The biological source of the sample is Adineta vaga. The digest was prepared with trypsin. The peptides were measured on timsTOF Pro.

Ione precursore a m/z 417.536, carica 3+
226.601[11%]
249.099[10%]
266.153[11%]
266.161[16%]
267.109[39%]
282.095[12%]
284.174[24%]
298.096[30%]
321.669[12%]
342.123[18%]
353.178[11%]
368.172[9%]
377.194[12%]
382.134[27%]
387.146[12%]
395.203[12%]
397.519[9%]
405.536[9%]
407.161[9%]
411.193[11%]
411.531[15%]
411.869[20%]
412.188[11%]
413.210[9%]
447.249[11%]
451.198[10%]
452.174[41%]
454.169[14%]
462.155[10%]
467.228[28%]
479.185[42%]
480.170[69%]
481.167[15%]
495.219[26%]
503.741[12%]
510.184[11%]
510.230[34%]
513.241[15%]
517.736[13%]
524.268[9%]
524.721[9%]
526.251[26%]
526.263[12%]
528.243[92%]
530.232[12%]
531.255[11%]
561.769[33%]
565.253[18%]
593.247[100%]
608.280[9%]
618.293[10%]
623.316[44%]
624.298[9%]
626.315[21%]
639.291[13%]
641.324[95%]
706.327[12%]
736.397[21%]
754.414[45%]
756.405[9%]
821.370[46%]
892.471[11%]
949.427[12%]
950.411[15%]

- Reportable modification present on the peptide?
  Yes, the peptide is modified: carbamidomethylation on C3.

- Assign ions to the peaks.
  284.174	y2+
413.210	y3+
528.243	y4+
641.324	y5+
754.414	y6+
526.251	y8++
561.769	y9++
249.099	b4++
266.161	y2-H2O+
395.203	y3-H2O+
510.230	y4-H2O+
623.316	y5-H2O+
624.298	y5-NH3+
736.397	y6-H2O+
517.736	y8-NH3++
342.123	b3-H2O+
479.185	b4-H2O+
480.170	b4-NH3+
593.247	b5-NH3+
706.327	b6-NH3+
353.178	b6-H2O++
821.370	b7-NH3+
949.427	b8-H2O+
950.411	b8-NH3+
411.531	parent-H2O+++
267.109	int(EH)
298.096	int(C(+57.02)H)
382.134	int(DEH)
495.219	int(LDEH)
411.869	parent-H2O+++ iso1

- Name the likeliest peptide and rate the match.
  QAC(+57.02)HLLDEHK
ID confidence: confident, 99%

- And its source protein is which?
  Uncharacterized protein (EDS130_LOCUS19429, A0A814N8R6, Adineta ricciae), residues 170 to 179 (not unique: other genes encoding it, 8).

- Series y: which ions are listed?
  y2, y3, y4, y5, y6, y8 and y9.

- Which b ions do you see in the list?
  b4.